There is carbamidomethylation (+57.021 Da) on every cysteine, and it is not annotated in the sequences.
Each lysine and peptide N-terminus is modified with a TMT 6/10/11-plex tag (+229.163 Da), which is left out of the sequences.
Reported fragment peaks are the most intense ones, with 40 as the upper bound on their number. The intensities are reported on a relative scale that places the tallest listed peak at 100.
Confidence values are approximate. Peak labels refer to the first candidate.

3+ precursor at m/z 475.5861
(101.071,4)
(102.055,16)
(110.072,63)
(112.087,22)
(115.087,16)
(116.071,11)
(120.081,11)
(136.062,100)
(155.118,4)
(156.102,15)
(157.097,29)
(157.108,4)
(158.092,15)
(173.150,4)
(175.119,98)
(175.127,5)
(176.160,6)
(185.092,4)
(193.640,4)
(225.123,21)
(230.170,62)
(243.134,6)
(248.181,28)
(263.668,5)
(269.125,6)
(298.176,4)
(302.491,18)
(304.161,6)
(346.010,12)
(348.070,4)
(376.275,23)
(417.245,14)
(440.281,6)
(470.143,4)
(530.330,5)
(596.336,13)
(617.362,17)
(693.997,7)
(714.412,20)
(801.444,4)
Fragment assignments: immonium E 102.06, immonium R-NH3 112.09, y1-H2O 157.11, y1-NH3 158.09, y1 175.12, b1++ 193.64, whole tag 230.17, b3-H3PO4++ 263.67, int(PSL) 298.18, y2 304.16, y3 417.25, b2-NH3 440.28, y4 530.33, y5 617.36, y6 714.41, y7 801.44
Suggested sequence: RAS[Phospho]SPSLIER
Certainty: likely, 80%
Alternative assignments: RASS[Phospho]PSLIER, unlikely, 15%
Positional isomers that this scan does not fully resolve.
Protein: Uncharacterized protein C1orf226 (C1orf226, A1L170); Location: 220-229; Measured neutral mass: 1423.736 Da

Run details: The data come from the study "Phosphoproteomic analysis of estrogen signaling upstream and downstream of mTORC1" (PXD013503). organism=Homo sapiens. Conditions of this sample: strain: MCF-7; material: cells; mixed conditions: estrogen; estrogen plus rapamycin. Note that the instrument was Q Exactive.